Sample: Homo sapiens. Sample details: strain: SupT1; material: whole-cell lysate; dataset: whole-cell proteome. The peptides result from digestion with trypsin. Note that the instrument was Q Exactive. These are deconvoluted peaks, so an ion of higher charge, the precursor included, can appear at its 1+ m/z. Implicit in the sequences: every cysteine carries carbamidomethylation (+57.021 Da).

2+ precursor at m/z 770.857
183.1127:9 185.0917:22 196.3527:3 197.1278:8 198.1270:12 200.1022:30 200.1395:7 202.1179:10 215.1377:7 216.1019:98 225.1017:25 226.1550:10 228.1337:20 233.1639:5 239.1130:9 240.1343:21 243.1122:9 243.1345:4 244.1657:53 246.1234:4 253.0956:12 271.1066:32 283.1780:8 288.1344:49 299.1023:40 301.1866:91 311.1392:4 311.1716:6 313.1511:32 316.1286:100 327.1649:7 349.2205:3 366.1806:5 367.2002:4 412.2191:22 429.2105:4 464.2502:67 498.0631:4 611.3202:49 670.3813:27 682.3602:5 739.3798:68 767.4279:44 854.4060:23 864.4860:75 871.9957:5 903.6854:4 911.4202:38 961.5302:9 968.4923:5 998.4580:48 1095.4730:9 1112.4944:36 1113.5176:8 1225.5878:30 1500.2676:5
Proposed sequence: WELNSGDGAFYGPK, almost certain, 99%
Modifications: none
Calculated mass: 1539.6994 Da
Share of listed intensity explained: 54%
Bonds covered: 11 of 13
Protein: Threonine--tRNA ligase 1, cytoplasmic (TARS1, P26639)
Protein positions: 530-543
Precursor neutral mass: 1539.699 Da
Stretches of unproven order: W1-E2, P13-K14
Identified fragments: 244.1657 y(2), 301.1866 y(3), 464.2502 y(4), 611.3202 y(5), 682.3602 y(6), 739.3798 y(7), 854.4060 y(8), 911.4202 y(9), 998.4580 y(10), 1112.4944 y(11), 1225.5878 y(12), 316.1286 b(2), 429.2105 b(3), 226.1550 y(2)-18, 283.1780 y(3)-18, 1095.4730 y(11)-17, 288.1344 a(2), 200.1395 int. LN-28, 215.1377 int. EL-28, 228.1337 int. LN, 243.1345 int. EL, 311.1392 int. FY